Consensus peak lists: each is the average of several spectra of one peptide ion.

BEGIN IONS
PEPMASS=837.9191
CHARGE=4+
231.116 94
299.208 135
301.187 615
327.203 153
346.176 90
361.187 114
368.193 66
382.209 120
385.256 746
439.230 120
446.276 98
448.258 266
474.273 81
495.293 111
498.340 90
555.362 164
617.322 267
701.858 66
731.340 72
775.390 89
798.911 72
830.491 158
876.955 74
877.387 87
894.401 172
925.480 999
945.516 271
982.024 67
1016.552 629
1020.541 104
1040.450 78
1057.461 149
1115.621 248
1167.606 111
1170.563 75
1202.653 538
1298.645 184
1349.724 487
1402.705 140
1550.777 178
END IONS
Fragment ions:
231.116  b2
301.187  y3
368.193  internal PGVN
439.230  internal PGVNA
448.258  y4
617.322  y18 3+
731.340  b7
798.911  y15 2+
876.955  y17 2+
894.401  b8
925.480  y18 2+
982.024  y19 2+
1020.541  y10
1040.450  b9-NH3
1057.461  b9
1167.606  y11
1170.563  b10
1298.645  y12
1402.705  y26 2+
1550.777  y29-H2O 2+
Peptide: VMAENSVYYLSEIPGVNAIMFGHAHAVFPGK
ID confidence: 0.99
Mods: none; Calculated mass: 3347.6471 Da; Backbone bonds with an ion: 15 of 30; Source protein: 2',3'-cyclic-nucleotide 2'-phosphodiesterase/3'-nucleotidase (cpdB, P08331); Residues: 235-265; Species: Escherichia coli; Order taken from the database: V1-M2, A3-N5, S6-V7, S11-E12, G15-V16, N17-I19, G22-V27, P29-K31

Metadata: The sample analysed here came from Escherichia coli. Precursors were fragmented using HCD.